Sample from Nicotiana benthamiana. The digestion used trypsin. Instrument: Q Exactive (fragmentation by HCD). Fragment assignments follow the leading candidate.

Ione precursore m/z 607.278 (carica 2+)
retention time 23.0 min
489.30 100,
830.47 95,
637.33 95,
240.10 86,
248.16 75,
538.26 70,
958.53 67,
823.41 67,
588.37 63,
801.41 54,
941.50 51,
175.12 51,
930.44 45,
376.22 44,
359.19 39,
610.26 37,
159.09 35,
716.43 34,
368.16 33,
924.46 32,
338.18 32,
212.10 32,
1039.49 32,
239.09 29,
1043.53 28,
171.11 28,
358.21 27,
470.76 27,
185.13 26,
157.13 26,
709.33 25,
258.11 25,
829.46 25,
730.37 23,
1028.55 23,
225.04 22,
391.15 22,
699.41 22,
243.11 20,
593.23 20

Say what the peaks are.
{"y1": 175.12, "y2": 338.18, "y4": 538.26, "y5": 637.33, "y6": 823.41, "y7": 924.46, "y8": 1039.49, "b4": 391.15, "Imm-W": 159.09}

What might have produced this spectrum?
#1 SSDTWVAEYR (secure)

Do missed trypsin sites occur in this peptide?
No missed sites.

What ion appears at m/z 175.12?
m/z 175.12 is due to y1, that is, the last residue (R), charge 1+.

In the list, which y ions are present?
y1, y2, y4, y5, y6, y7 and y8.

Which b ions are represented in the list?
b4.